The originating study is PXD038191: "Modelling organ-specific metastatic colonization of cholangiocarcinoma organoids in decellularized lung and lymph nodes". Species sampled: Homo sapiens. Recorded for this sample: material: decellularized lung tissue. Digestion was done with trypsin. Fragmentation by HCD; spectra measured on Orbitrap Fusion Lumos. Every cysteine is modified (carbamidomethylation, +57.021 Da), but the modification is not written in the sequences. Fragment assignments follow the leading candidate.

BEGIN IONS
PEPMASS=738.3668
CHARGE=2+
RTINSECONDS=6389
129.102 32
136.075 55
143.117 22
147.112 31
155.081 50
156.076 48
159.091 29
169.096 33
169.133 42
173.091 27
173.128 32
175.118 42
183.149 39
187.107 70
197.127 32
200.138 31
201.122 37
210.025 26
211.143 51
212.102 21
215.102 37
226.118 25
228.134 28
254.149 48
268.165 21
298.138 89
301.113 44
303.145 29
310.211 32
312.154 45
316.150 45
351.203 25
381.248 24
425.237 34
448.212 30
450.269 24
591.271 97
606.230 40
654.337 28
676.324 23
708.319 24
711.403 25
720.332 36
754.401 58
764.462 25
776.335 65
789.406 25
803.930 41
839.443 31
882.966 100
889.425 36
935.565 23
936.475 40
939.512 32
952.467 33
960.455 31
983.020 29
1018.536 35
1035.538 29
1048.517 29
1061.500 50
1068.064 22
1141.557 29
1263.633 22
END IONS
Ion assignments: b_3-H2O (298.14), a_2 (187.11), y_7 (776.34), y_10 (1061.50), y_1 (156.08), b_3 (316.15), y_5 (606.23), b_2 (215.10), y_8 (889.43), y_9 (960.46), y_2 (303.15), int. GIG (228.13)
Proposed peptide: DVTVTAIGIGDMFH 99%
Molecular formula: C65H102N16O21S
Calculated monoisotopic mass: 1474.7126 Da
Mass error: +4.4 ppm
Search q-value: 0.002
Source protein: Collagen alpha-2(VI) chain (COL6A2, P12110)
Specificity: one end was not made by the enzyme